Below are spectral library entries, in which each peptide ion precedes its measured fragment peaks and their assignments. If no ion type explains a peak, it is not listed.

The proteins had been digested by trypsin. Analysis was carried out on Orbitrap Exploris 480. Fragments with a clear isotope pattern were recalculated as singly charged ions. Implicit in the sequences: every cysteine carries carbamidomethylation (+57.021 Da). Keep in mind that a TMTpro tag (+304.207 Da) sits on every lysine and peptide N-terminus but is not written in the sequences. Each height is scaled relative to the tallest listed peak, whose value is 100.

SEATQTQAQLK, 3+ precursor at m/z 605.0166
305.214 19 intact tag
392.245 5 b1
451.319 100 y1
521.287 25 b2
564.402 50 y2
592.325 51 b3
674.451 3 y3-H2O
675.361 31 b4-H2O
675.436 16 y3-NH3
692.460 10 y3
693.372 48 b4
763.498 14 y4
803.419 3 b5-H2O
821.429 29 b5
922.477 4 b6
Estimated probability: 99%

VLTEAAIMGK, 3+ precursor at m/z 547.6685
157.133 5 int. AI-CO
185.128 1 int. AI
203.102 1 int. TE-CO
213.086 6 int. TE-H2O
231.097 5 int. TE
302.133 1 int. TEA
305.213 12 intact tag
320.193 1 y3++
376.287 7 a1
404.281 37 b1
451.318 15 y1
508.339 100 y2
517.365 33 b2
600.402 56 b3-H2O
618.412 30 b3
639.380 55 y3
719.459 4 a4
729.444 50 b4-H2O
747.454 89 b4
752.463 7 y4
790.495 3 a5
818.492 77 b5
823.500 1 y5
861.534 4 a6
889.528 62 b6
1002.613 1 b7
Estimated probability: 99%

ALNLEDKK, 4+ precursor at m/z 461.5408
200.139 4 int. LN-CO
215.139 4 int. LE-CO
228.133 5 int. LN
243.133 3 int. LE
305.214 38 intact tag
348.256 13 a1
376.251 90 b1
451.319 54 y1
489.334 59 b2
548.333 3 int. DK
555.341 4 y4-H2O++
575.382 10 a3
603.377 100 b3
716.462 3 b4
883.620 18 y2
998.646 59 y3
1127.689 35 y4
Estimated probability: 99%

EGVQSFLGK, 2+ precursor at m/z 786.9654
120.080 14 Imm-F
305.214 23 intact tag
434.256 21 b1
451.318 15 y1
491.276 18 b2
508.340 43 y2
562.350 14 a3
590.346 33 b3
621.423 29 y3
718.404 26 b4
768.496 13 y4
805.436 16 b5
855.523 22 y5
924.508 7 a6
934.491 7 b6-H2O
952.503 15 b6
983.579 6 y6
1065.589 10 b7
1139.670 7 y8
1572.920 100 precursor
Estimated probability: 99%